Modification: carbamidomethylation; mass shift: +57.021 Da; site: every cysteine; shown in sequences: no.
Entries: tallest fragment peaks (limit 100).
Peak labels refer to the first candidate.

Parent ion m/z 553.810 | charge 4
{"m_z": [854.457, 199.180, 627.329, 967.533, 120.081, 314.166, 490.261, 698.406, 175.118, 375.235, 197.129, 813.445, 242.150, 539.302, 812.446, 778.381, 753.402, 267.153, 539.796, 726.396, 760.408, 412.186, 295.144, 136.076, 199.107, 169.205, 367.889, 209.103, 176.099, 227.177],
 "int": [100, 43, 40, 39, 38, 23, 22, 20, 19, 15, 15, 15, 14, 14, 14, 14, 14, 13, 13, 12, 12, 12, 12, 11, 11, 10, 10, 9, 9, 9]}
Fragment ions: y1 175.118; y3 375.235; y4 490.261; y5 627.329; y5(2+) 314.166; y6 726.396; y8 854.457; y9 967.533; b2 227.177; y10-18(2+) 539.302; y10-17(2+) 539.796; a2 199.180; internal-AH 209.103; internal-LQ 242.150
Sequences that fit:
1. LLQAHALQELQLGAVHDSIR, very likely
Modifications: none | Share of listed intensity explained: 62% | Bonds covered: 8 of 19 | From protein: Spectrin beta chain, non-erythrocytic 1 isoform X1 (LOC113507246, A0A7E5WZP3) | Position in protein: 579-598 | Species: Trichoplusia ni

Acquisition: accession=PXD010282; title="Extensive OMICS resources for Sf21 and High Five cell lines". The study covers Spodoptera frugiperda and Trichoplusia ni. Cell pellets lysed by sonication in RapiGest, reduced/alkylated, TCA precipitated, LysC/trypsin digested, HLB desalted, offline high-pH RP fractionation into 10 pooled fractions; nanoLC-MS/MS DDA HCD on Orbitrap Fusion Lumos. Sample details: strain: High Five; material: cells; extract: tryptic peptides, high pH reversed-phase prefractionated; method: MaxQuant Andromeda peak list, HCD FTMS. The protease here was trypsin. Fragment m/z values are singly charged equivalents where a charge could be assigned, and as recorded otherwise.